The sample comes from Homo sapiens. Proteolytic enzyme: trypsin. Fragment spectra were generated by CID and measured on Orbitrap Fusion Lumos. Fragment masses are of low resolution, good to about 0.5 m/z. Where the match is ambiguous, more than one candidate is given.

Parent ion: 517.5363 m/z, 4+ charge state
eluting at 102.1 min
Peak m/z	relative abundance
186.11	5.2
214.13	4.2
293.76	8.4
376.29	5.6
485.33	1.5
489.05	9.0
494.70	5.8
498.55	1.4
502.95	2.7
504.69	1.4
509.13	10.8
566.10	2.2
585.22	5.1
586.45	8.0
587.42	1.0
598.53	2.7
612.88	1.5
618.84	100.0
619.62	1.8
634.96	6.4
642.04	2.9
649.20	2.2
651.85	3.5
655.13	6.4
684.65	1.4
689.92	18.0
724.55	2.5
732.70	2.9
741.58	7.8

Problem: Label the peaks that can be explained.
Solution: 376.29 y1 +K[TMT6plex]; 586.45 y3 +PL; 293.76 y3++; 598.53 y8++; 642.04 y9++ +S; 214.13 b2 +NV; 509.13 b5 +TGH; 741.58 b13++; 186.11 a2; 489.05 b13-NH3+++ or b13-H2O+++; 587.42 y3 isotope

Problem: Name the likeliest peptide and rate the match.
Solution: NVTGHYISPFHDIPLK[TMT6plex]
Conf.: 99%

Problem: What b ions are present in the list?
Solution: b2, b5 and b13.

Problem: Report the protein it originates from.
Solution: Inorganic pyrophosphatase 2, mitochondrial (PPA2, Q9H2U2), residues 54 to 69.

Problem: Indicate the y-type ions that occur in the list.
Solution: y1, y3, y8 and y9.